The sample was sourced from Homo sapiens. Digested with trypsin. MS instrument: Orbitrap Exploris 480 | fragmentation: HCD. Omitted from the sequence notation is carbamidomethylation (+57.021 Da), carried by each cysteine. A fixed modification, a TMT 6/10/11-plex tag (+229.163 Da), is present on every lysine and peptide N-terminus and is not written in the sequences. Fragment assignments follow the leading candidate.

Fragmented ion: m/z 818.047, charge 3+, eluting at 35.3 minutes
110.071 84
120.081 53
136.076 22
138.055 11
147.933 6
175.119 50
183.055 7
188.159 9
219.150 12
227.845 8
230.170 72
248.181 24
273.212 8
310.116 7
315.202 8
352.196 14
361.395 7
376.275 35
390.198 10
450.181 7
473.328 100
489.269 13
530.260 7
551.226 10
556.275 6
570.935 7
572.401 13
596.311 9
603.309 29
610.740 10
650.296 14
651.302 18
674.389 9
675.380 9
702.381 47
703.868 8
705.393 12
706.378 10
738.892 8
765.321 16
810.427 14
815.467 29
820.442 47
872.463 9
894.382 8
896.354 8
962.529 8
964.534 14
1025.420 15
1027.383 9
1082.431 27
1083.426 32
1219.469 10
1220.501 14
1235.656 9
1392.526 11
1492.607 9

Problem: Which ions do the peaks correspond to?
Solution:
175.119,y1
450.181,y3
551.226,y4
650.296,y5
765.321,y6
1025.420,y8
1082.431,y9
1219.469,y10
390.198,b1
489.269,b2
603.309,b3
702.381,b4
815.467,b5
962.529,b6
674.389,a4
310.116,internal-GDH
110.071,immonium H
120.081,immonium F
230.170,whole tag
1083.426,y9 isotope

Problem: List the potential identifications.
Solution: CVNVIFVGDHGMEDVTCDR (prob. 0.99)

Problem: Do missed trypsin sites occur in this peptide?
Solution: The peptide contains none.